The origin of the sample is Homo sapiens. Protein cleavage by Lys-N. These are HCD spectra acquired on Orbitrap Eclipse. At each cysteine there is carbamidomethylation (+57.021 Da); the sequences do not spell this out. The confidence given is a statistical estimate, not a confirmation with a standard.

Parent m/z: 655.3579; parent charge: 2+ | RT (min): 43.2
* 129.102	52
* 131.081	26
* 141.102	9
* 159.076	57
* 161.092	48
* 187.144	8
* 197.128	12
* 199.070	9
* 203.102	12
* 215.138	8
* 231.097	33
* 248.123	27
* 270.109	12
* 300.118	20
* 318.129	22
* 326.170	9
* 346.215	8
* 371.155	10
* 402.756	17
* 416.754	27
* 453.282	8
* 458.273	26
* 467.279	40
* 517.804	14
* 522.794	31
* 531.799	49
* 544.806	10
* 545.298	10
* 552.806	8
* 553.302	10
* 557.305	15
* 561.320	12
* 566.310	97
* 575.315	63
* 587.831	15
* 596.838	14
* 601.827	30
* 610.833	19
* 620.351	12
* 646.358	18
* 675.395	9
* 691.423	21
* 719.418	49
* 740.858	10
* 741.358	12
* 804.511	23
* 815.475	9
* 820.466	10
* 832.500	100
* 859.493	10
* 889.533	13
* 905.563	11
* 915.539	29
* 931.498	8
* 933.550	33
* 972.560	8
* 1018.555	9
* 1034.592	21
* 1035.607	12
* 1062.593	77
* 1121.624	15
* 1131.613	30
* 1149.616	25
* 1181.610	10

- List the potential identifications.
  #1 KSRFTVLTESAA | 99%

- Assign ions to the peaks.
  832.500  b7
566.310  b10-H2O^2
1062.593  b9
575.315  b10^2
159.076  int SA
531.799  b9^2
719.418  b6
161.092  y2
467.279  b8^2
933.550  b8
231.097  int TE
522.794  b9-H2O^2
1131.613  b10-H2O
601.827  b11-H2O^2
915.539  b8-H2O
416.754  b7^2
248.123  y3
131.081  int SA-CO
458.273  b8-H2O^2
1149.616  b10
804.511  a7
318.129  int TES
691.423  a6
1034.592  a9
300.118  int TES-H2O
610.833  b11^2
646.358  parent-H2O^2
1121.624  a10
203.102  int TE-CO
620.351  b5
197.128  int LT-H2O
1181.610  y11
815.475  b7-NH3
215.138  int LT
187.144  int LT-CO

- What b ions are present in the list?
  b5, b6, b7, b8, b9, b10 and b11.

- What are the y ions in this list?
  y2, y3 and y11.

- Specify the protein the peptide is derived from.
  Neurofilament light polypeptide (NEFL, P07196), residues 281 to 292.